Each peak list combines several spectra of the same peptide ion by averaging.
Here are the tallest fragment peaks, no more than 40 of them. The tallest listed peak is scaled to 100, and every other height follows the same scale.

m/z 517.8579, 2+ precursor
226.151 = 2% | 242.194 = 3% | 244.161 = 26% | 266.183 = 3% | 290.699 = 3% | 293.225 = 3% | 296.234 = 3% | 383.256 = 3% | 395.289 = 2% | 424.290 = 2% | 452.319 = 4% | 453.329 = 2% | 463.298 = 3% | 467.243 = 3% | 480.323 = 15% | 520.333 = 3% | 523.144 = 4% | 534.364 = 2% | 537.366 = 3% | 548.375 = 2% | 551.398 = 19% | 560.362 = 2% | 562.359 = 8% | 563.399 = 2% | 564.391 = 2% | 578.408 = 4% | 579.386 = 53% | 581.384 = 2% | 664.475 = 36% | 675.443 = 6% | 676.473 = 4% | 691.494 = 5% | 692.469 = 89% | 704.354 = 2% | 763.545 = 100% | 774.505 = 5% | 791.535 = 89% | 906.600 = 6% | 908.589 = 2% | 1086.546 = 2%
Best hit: RIPLVLVPK
Posterior probability: 0.99
Other contenders: -
Modified residues: none
Chemical formula: C50H91N13O10
Matched intensity: 88%
Backbone bonds with an ion: 5 of 8
Residues the ladder does not order: R1-I2, P3-L4, P8-K9
Ions assigned: 226.151 y2-H2O; 242.194 a2; 244.161 y2; 383.256 y7++; 452.319 a4; 453.329 a4 isotope; 463.298 b4-NH3; 480.323 b4; 551.398 a5; 562.359 b5-NH3; 579.386 b5; 664.475 a6; 675.443 b6-NH3; 692.469 b6; 763.545 a7; 774.505 b7-NH3; 791.535 b7

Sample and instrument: The sample was prepared from Zea mays. The fragments were produced by CID.